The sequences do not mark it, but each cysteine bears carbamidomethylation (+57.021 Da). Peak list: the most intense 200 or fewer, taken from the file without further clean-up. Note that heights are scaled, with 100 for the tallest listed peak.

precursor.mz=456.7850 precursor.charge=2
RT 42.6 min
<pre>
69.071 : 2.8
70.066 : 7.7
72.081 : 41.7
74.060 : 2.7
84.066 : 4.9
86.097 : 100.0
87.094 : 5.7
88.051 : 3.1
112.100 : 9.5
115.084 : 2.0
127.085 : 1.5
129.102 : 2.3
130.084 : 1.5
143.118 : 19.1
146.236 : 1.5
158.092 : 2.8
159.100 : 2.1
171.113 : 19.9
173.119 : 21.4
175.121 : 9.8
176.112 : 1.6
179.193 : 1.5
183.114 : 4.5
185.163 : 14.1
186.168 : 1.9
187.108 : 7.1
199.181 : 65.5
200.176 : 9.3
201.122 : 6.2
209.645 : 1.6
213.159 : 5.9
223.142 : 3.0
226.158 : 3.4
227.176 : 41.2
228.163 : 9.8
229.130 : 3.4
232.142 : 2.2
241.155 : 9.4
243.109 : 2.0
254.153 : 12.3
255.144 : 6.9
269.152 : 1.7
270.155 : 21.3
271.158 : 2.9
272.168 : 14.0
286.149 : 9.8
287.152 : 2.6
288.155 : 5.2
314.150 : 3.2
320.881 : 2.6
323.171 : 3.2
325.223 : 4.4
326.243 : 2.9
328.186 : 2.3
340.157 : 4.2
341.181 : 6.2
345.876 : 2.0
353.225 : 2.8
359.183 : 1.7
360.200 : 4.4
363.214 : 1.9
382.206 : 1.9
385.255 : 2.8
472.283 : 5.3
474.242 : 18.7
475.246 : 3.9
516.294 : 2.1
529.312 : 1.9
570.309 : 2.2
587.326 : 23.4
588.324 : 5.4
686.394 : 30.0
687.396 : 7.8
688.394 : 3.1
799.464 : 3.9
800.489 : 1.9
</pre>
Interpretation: ILVLNQGR
Probability correct: 0.99
Theoretical neutral mass: 911.5553 Da
Precursor mass error: +0.2 ppm
Share of listed intensity explained: 55%
Bond coverage: 6 of 7
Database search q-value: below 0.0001
Protein: ABC transporter, ATP-binding/permease protein (SP_2075, A0A0H2USC5)
Residues: 532-539
Measured neutral mass: 911.555 Da
Ions assigned: 86.097 L/I immonium, 199.181 a2, 72.081 V immonium, 227.176 b2, 686.394 y6, 587.326 y5, 474.242 y4, 185.163 internal LV-CO, 175.121 y1, 687.396 y6 iso1, 213.159 internal LV, 360.200 y3, 475.246 y4 iso1, 688.394 y6 iso2, 326.243 b3, 158.092 y1-NH3, 232.142 y2, 243.109 internal NQ, 186.168 internal LV-CO iso1

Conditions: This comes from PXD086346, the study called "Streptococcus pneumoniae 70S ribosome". Species of origin: Streptococcus pneumoniae TIGR4. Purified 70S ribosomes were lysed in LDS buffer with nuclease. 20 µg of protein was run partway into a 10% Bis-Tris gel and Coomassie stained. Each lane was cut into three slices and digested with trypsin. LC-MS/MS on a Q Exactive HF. Experimental condition: strain: TIGR4; material: purified 70S ribosome; genotype: wild type; extract: in-gel trypsin digest, three gel slices. Digestion enzyme: trypsin. Spectra were acquired on Q Exactive HF.